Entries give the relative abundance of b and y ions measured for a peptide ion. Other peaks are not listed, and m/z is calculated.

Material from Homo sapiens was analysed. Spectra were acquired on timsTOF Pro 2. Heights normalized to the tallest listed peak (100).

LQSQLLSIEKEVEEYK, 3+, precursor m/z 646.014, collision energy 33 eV
242.150 47 b(2)
310.176 72 y(2)
329.182 58 b(3)
439.219 97 y(3)
457.241 37 b(4)
462.737 49 y(7)++
527.259 54 y(8)++
568.261 33 y(4)
570.325 63 b(5)
583.801 61 y(9)++
627.317 62 y(10)++
667.330 43 y(5)
683.409 29 b(6)
683.859 65 y(11)++
740.401 86 y(12)++
749.412 55 b(13)++
770.441 31 b(7)
796.372 100 y(6)
804.430 78 y(13)++
847.946 88 y(14)++
883.525 38 b(8)
911.975 59 y(15)++
924.467 44 y(7)
1012.567 39 b(9)
1053.510 60 y(8)
1166.594 29 y(9)
1253.626 76 y(10)
1366.710 57 y(11)
1607.853 17 y(13)

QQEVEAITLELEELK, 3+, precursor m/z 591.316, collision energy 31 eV
257.124 17 b(2)
260.197 24 y(2)
386.167 41 b(3)
389.239 24 y(3)
437.250 27 y(7)++
485.235 29 b(4)
487.774 21 y(8)++
518.282 34 y(4)
614.278 14 b(5)
631.366 50 y(5)
685.315 53 b(6)
760.409 100 y(6)
798.399 17 b(7)
873.493 43 y(7)
899.447 12 b(8)
974.540 40 y(8)
1087.625 26 y(9)
1158.662 17 y(10)

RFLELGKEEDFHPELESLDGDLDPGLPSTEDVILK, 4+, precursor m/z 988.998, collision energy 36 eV
501.279 51 y(9)++
557.821 49 y(10)++
587.376 22 y(5)
634.858 100 y(12)++
692.372 41 y(13)++
904.499 57 y(8)
985.486 69 b(16)++
992.510 54 y(19)++
1001.551 63 y(9)
1029.002 36 b(17)++
1085.544 35 b(18)++
1114.635 25 y(10)
1229.082 31 b(21)++
1268.710 38 y(12)
1285.624 46 b(22)++
1343.138 65 b(23)++
1383.737 39 y(13)
1420.175 5 b(25)++

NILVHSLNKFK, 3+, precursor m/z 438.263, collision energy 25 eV
294.181 12 y(2)
422.276 20 y(3)
437.251 36 y(7)++
440.287 27 b(4)
486.785 44 y(8)++
536.319 23 y(4)
543.327 100 y(9)++
599.869 34 y(10)++
649.403 20 y(5)
664.378 32 b(6)
736.435 31 y(6)
873.494 23 y(7)
972.562 8 y(8)

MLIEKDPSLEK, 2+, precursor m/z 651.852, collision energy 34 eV
245.132 75 b(2)
276.155 100 y(2)
389.239 65 y(3)
487.258 43 b(4)
573.324 31 y(5)
730.380 62 b(6)
816.446 35 y(7)
827.433 24 b(7)
945.489 21 y(8)
1027.549 44 b(9)
1058.573 14 y(9)
1156.592 22 b(10)
1171.657 16 y(10)

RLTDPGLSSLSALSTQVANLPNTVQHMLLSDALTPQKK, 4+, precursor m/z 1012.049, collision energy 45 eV
464.248 54 b(9)++
486.267 85 b(4)
494.277 57 y(9)++
500.319 63 y(4)
520.790 83 b(10)++
601.367 43 y(5)
699.883 100 b(14)++
714.451 32 y(6)
741.411 92 y(13)++
753.425 74 b(7)
814.436 82 b(16)++
840.457 50 b(8)
854.974 89 y(15)++
863.970 67 b(17)++
899.489 65 b(18)++
900.515 72 y(8)
927.489 55 b(9)
987.547 48 y(9)
1011.046 48 y(18)++
1013.052 59 b(20)++
1040.573 55 b(10)
1067.588 39 y(19)++
1124.609 66 y(20)++
1127.605 48 b(11)
1160.128 55 y(21)++
1198.643 40 b(12)
1209.662 43 y(22)++
1273.692 63 y(23)++
1311.727 81 b(13)
1324.215 47 y(24)++
1367.731 52 y(25)++

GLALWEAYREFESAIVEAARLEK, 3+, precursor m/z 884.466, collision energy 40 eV
242.150 93 b(3)
355.234 64 b(4)
408.732 56 y(7)++
458.267 49 y(8)++
514.809 54 y(9)++
541.313 26 b(5)
550.327 56 y(10)++
593.843 84 y(11)++
595.304 61 b(10)++
616.378 63 y(5)
670.356 72 b(6)
687.415 59 y(6)
731.899 81 y(13)++
741.393 40 b(7)
776.875 25 b(13)++
812.394 6 b(14)++
816.457 100 y(7)
868.936 52 b(15)++
915.526 58 y(8)
918.470 52 b(16)++
956.002 38 y(16)++
991.521 55 y(17)++
1018.510 75 b(18)++
1028.610 56 y(9)
1056.042 5 y(18)++
1060.557 41 b(9)
1099.647 44 y(10)
1132.079 50 b(20)++
1149.082 66 y(19)++
1186.679 15 y(11)
1188.621 31 b(21)++
1205.624 45 y(20)++
1241.142 30 y(21)++
1253.142 56 b(22)++
1336.668 40 b(11)
1465.711 46 b(12)
1623.780 24 b(14)

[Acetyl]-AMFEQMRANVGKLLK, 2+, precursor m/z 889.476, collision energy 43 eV
373.281 49 y(3)
392.164 82 b(3)
649.265 33 b(5)
1007.444 46 b(8)
1405.672 100 b(12)
1518.756 90 b(13)
1631.840 28 b(14)